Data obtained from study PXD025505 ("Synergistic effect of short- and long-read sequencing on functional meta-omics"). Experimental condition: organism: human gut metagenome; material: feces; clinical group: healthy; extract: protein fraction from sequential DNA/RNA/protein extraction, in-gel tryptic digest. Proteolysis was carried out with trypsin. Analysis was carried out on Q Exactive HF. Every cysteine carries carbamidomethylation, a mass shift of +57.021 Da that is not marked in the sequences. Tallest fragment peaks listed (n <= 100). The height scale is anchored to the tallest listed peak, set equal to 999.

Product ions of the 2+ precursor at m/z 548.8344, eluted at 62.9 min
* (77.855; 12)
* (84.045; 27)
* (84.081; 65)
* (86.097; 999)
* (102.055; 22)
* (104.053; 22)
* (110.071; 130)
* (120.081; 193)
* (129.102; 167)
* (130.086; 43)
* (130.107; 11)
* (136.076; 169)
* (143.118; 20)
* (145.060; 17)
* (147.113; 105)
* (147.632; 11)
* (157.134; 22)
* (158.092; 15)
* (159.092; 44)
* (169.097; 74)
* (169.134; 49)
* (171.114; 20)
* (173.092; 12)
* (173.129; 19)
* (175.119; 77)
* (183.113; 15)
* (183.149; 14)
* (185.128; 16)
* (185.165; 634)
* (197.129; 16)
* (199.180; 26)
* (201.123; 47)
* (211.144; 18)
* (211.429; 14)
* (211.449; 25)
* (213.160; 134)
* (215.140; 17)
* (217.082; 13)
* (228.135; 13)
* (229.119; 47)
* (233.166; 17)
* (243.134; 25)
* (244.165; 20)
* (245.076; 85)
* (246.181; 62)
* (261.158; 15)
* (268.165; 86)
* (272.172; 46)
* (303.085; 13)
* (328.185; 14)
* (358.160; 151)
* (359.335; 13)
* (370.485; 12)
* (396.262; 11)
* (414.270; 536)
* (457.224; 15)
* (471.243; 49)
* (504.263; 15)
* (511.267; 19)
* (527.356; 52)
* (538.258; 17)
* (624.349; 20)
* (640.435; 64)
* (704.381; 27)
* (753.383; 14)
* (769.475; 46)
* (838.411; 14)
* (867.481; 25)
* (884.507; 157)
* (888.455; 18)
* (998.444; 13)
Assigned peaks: 147.113 [y1]; 246.181 [y2]; 414.270 [y4]; 527.356 [y5]; 640.435 [y6]; 769.475 [y7]; 884.507 [y8]; 213.160 [b2]; 328.185 [b3]; 457.224 [b4]; 129.102 [y1-18]; 130.086 [y1-17]; 396.262 [y4-18]; 867.481 [y8-17]; 185.165 [a2]; 143.118 [int AV-28]; 169.097 [int PA]; 171.114 [int AV]; 183.149 [int IP-28]; 211.144 [int IP]; 215.140 [int EL-28]; 217.082 [int DE-28]; 243.134 [int EL]; 245.076 [int DE]; 268.165 [int PAV]; 358.160 [int DEL]; 471.243 [int DELI]; 84.045 [imm(E-18)]; 84.081 [imm(K-17)]; 86.097 [imm(L/I)]; 102.055 [imm(E)]; 130.107 [y1-18 isotope]
Rank 1: LVDELIPAVK (confident, 99%)
Modifications: none; Precursor mass error: +0.3 ppm; Matched intensity: 74%; Backbone bonds with an ion: 7 of 9; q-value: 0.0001; Neutral mass: 1095.654 Da